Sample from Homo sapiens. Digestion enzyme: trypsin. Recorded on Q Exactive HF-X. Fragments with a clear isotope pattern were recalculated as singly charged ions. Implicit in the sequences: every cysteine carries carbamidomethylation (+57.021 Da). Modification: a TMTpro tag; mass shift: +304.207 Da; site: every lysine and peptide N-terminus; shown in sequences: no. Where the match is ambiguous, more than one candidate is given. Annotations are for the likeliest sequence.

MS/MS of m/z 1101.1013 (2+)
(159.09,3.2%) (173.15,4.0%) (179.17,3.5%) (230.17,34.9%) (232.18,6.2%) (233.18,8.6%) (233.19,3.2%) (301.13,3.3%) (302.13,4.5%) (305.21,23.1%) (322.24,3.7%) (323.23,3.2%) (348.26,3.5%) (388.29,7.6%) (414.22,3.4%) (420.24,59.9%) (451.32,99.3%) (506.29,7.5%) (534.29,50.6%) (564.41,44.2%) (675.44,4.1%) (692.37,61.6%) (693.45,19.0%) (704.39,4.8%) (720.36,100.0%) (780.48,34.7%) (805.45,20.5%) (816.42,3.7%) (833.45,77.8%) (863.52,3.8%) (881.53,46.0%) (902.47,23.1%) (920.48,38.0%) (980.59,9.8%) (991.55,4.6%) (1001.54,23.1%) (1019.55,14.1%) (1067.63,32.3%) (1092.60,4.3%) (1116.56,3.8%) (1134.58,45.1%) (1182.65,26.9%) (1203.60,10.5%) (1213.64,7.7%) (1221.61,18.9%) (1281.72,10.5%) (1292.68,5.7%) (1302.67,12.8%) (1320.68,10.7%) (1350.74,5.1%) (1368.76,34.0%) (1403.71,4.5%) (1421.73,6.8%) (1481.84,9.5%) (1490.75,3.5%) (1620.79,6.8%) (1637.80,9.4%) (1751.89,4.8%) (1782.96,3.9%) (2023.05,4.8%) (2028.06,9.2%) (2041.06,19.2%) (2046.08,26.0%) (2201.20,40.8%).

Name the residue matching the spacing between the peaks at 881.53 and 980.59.
A difference of 99.06 is observed; it matches valine (V), residue mass 99.07.

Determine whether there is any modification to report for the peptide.
The answer is no.

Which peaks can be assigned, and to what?
y1 +K 451.32 | y2 +I 564.41 | y3 +E 693.45 | y4 +S 780.48 | y5 +T 881.53 | y6 +V 980.59 | y7 +S 1067.63 | y8 +D 1182.65 | y9 +V 1281.72 | y10 +S 1368.76 | y11 +I 1481.84 | b1 +D 420.24 | b2 +N 534.29 | b3 +W 720.36 | b4 +I 833.45 | b5 +S 920.48 | b6 +V 1019.55 | b7 +D 1134.58 | b8 +S 1221.61 | b9 +V 1320.68 | b10 +T 1421.73 | b12 +SE 1637.80 | y3-H2O 675.44 | y5-H2O 863.52 | y10-H2O 1350.74 | b4-NH3 816.42 | b5-H2O 902.47 | b6-H2O 1001.54 | b7-H2O 1116.56 | b8-H2O 1203.60 | b9-H2O 1302.67 | b10-H2O 1403.71 | b11-H2O 1490.75 | a2 506.29 | a3 692.37 | a4 805.45 | a6 991.55 | a9 1292.68 | precursor-NH3^2 1092.60 | precursor 2201.20 | internal-NW 301.13 | internal-SVD 302.13 | internal-NWI 414.22 | W immonium 159.09 | tag ion 305.21

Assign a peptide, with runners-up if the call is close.
DNWISVDSVTSEIK
Assignment confidence: 99%

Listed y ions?
y1, y2, y3, y4, y5, y6, y7, y8, y9, y10 and y11.